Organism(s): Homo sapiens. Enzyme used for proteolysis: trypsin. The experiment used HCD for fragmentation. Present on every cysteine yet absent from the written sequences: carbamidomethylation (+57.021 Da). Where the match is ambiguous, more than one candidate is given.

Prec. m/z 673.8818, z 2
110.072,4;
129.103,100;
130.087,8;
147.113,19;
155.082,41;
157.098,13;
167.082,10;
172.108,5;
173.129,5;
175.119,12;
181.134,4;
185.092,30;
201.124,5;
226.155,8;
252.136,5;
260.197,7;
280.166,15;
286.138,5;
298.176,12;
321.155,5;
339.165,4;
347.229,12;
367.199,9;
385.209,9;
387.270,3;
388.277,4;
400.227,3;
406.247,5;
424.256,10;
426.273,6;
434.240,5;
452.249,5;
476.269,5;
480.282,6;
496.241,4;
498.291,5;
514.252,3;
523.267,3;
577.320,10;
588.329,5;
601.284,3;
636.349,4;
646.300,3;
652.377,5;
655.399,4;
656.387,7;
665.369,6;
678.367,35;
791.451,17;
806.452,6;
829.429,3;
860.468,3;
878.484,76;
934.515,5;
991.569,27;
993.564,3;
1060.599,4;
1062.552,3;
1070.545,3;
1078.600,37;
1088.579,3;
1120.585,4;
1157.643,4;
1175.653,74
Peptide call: (carb)-KPSISITTESLK
Conf.: very high
PTMs: carbamylation on the N-terminus
Precursor error: +2.8 ppm
Bond coverage: 11 of 11
Species: Homo sapiens
Residues the ladder does not order: none
Assignments: y1+ = 147.113 | y2+ = 260.197 | y3+ = 347.229 | y4+ = 476.269 | y5+ = 577.320 | y6+ = 678.367 | y7+ = 791.451 | y8+ = 878.484 | y9+ = 991.569 | y10+ = 1078.600 | y11+ = 1175.653 | y11++ = 588.329 | b1+ = 172.108 | y1-H2O+ = 129.103 | y1-NH3+ = 130.087 | y8-H2O+ = 860.468 | y10-H2O+ = 1060.599 | y11-H2O+ = 1157.643 | b2-NH3+ = 252.136 | b3-NH3+ = 339.165 | b4-NH3+ = 452.249 | b10-NH3+ = 1070.545 | parent-NH3++ = 665.369 | int(PS-CO) = 157.098 | int(PS-H2O) = 167.082 | int(SI-CO) = 173.129 | int(PS) = 185.092 | int(SI) = 201.124 | int(PSI-H2O) = 280.166 | int(PSI) = 298.176 | int(PSIS) = 385.209 | int(PSISI) = 498.291
Looks chimeric with: AGPGEQGLLNAYR (2+), giving y1+ = 175.119 | y4+ = 523.267 | y5+ = 636.349 | y7+ = 806.452 | y8+ = 934.515